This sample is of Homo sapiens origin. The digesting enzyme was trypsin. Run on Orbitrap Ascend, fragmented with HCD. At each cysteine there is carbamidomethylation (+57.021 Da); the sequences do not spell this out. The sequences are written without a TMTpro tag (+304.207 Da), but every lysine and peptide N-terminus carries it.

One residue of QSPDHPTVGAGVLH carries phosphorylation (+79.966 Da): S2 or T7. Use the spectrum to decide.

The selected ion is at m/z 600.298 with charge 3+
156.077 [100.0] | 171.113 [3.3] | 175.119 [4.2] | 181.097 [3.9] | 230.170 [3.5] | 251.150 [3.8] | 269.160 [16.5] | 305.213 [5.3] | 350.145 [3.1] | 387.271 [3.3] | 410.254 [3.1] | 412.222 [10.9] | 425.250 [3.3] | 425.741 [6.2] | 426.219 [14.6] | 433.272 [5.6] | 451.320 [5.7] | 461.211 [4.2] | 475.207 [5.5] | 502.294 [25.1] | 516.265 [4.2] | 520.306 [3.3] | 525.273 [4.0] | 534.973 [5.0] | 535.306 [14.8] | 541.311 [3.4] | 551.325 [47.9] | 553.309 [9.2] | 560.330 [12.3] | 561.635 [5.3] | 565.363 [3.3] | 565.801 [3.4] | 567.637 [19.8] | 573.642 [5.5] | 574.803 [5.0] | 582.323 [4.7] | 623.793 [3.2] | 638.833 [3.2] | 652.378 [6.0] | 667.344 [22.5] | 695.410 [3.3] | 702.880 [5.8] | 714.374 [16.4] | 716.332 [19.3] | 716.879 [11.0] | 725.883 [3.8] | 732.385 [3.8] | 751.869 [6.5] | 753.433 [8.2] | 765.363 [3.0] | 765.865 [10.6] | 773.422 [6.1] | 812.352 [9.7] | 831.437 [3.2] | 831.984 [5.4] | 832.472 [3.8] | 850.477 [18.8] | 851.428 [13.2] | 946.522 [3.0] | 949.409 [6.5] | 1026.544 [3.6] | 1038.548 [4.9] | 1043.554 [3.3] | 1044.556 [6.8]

The signal assigned to b4 at 812.352, y9 at 850.477 and b5 at 949.409 is compatible with S2 and not with T7. Position of the modification: S2. Written out: QS[Phospho]PDHPTVGAGVLH.

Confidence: near certain, 99%
Peak identities: 156.08 (y1); 502.29 (b2-H3PO4); 667.34 (b11-H3PO4++); 567.64 (precursor-H3PO4+++); 716.33 (b11++); 850.48 (y9); 269.16 (y2); 714.37 (b4-H3PO4); 426.22 (b5-H3PO4++); 851.43 (b5-H3PO4); 716.88 (b12-H3PO4++); 765.87 (b12++); 812.35 (b4); 553.31 (y6); 949.41 (b5); 425.74 (y9++); 773.42 (b13-H3PO4++); 652.38 (y7); 433.27 (b1); 475.21 (b5++); 305.21 (intact tag); 574.80 (b8-H3PO4++); 525.27 (b7-H3PO4++); 832.47 (y9-H2O); 251.15 (y2-H2O); 425.25 (y4); 638.83 (b10-H3PO4++); 623.79 (b8++); 350.15 (internal PDH)